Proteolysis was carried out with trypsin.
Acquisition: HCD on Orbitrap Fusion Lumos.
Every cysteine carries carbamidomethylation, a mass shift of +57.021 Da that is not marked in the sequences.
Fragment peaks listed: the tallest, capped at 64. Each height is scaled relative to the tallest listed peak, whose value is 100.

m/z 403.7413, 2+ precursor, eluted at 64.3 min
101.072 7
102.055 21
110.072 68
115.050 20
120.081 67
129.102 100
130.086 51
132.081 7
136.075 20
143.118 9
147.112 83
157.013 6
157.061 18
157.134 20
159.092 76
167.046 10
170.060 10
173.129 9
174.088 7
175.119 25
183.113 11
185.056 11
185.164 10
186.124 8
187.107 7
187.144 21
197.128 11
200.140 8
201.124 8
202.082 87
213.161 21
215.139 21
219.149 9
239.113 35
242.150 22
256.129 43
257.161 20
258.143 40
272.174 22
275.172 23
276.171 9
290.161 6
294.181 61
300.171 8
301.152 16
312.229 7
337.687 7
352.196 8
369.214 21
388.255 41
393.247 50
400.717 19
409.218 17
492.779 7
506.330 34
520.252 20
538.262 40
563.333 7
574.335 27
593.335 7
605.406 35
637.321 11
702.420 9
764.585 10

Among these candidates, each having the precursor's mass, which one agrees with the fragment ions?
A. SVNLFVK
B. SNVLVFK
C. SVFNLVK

B. Number of matched b and y ions: 5 for A, 7 for B and 2 for C.

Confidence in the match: high, 99%
Peak labels: 120.081 [immonium F] | 129.102 [y_1-H2O] | 130.086 [y_1-NH3] | 147.112 [y_1] | 174.088 [a_2] | 185.056 [b_2-NH3] | 202.082 [b_2] | 276.171 [y_2-H2O] | 294.181 [y_2] | 301.152 [b_3] | 312.229 [int VLV] | 393.247 [y_3] | 506.330 [y_4] | 605.406 [y_5] | 702.420 [y_6-NH3]